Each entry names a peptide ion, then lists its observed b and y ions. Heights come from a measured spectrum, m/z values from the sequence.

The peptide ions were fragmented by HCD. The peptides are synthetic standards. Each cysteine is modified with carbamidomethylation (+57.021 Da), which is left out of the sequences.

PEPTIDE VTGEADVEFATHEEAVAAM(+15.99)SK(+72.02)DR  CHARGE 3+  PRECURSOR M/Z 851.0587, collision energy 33
175.119:0.93 <y1>
201.123:1.00 <b2>
258.145:0.32 <b3>
290.146:0.14 <y2>
716.330:0.53 <y12^2>
724.329:0.30 <y5>
795.367:0.40 <y6>
866.404:0.84 <y7>
875.907:0.34 <y15^2>
940.428:0.30 <y16^2>
965.472:0.34 <y8>
989.962:0.31 <y17^2>
1036.509:0.35 <y9>
1082.994:0.49 <y19^2>
1165.552:0.34 <y10>
1176.026:0.74 <y21^2>
1226.550:0.35 <y22^2>
1294.594:0.39 <y11>
1431.653:0.32 <y12>
1532.701:0.29 <y13>

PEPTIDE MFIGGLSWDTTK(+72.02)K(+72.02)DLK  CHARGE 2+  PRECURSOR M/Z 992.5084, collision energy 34
147.113:0.13 <y1>
260.197:0.22 <y2>
279.116:1.00 <b2>
375.224:0.17 <y3>
392.200:0.07 <b3>
449.222:0.04 <b4>
506.243:0.11 <b5>
575.340:0.55 <y4>
619.327:0.02 <b6>
775.456:0.31 <y5>
876.504:0.26 <y6>
977.551:0.41 <y7>
1092.578:0.56 <y8>
1278.658:0.43 <y9>
1365.690:0.62 <y10>
1478.774:0.10 <y11>
1535.795:0.11 <y12>
1592.817:0.36 <y13>
1705.901:0.07 <y14>

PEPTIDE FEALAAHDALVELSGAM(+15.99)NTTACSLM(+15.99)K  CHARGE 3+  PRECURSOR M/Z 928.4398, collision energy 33
147.113:0.36 <y1>
277.118:0.22 <b2>
294.148:0.32 <y2>
348.155:0.27 <b3>
407.232:0.07 <y3>
461.239:0.04 <b4>
463.722:0.07 <b9^2>
494.264:0.17 <y4>
520.264:0.08 <b10^2>
532.277:0.06 <b5>
569.798:0.10 <b11^2>
634.320:0.21 <b12^2>
725.332:0.08 <y6>
740.373:0.10 <b7>
855.400:0.25 <b8>
926.437:0.59 <b9>
964.960:0.05 <y18^2>
1039.521:1.00 <b10>
1138.589:0.69 <b11>
1267.632:0.90 <b12>
1316.564:0.04 <y12>
1380.716:0.18 <b13>
1467.748:0.07 <b14>
1524.769:0.04 <b15>
1595.806:0.08 <b16>